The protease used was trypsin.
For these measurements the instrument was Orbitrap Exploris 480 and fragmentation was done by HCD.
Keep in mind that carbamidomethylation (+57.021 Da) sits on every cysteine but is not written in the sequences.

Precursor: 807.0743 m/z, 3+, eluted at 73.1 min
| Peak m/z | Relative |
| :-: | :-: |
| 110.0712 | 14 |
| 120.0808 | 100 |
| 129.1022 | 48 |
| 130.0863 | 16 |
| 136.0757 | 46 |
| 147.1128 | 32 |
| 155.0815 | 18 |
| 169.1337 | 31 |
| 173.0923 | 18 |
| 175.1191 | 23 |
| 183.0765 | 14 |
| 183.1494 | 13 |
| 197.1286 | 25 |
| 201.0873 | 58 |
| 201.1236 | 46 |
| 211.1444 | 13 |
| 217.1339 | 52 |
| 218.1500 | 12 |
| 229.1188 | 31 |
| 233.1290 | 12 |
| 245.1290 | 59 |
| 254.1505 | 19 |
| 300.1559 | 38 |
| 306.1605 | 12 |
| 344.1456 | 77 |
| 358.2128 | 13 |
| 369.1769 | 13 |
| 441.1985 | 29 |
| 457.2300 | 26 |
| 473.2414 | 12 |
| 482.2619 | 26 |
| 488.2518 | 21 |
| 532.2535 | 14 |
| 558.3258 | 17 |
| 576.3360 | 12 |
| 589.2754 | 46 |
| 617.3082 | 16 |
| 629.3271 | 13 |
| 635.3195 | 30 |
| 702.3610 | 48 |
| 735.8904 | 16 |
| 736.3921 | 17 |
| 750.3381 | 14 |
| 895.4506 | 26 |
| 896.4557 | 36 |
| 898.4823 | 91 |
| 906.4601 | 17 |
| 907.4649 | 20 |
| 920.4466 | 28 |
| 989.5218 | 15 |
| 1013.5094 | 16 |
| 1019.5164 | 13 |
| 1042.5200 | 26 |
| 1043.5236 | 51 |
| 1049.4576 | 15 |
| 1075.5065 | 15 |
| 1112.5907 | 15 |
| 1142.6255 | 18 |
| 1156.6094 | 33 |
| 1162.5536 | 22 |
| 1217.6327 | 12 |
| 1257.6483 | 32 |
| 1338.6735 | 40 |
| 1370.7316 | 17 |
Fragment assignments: 175.1191 -> y1; 306.1605 -> y2; 532.2535 -> y4; 589.2754 -> y5; 702.3610 -> y6; 898.4823 -> y8; 1013.5094 -> y9; 1338.6735 -> y12; 201.0873 -> b2; 300.1559 -> b3; 183.0765 -> b2-H2O; 907.4649 -> b16-NH3^2; 173.0923 -> a2; 441.1985 -> int(PEVD); 473.2414 -> int(FPEV); 488.2518 -> int(PFDK); 635.3195 -> int(PFDKF); 120.0808 -> immonium F
Best match: EAVFPFDKFPEVDPVLGPEMR
Confidence in the match: 0.99
Other possibilities: n/a
Monoisotopic mass: 2418.1930 Da | Matched intensity: 36% | Backbone bonds with an ion: 10 of 20 | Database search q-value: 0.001 | Observed mass: 2418.201 Da | Stretches of unproven order: E1-A2, F4-F9, P10-V12, P14-V15, P18-E19
Probably co-isolated: DLDILFGEGYQLTK, 2+, precursor 806.42. Ions: 147.1128 -> y1; 229.1188 -> b2; 344.1456 -> b3; 457.2300 -> b4; 895.4506 -> y8; 1042.5200 -> y9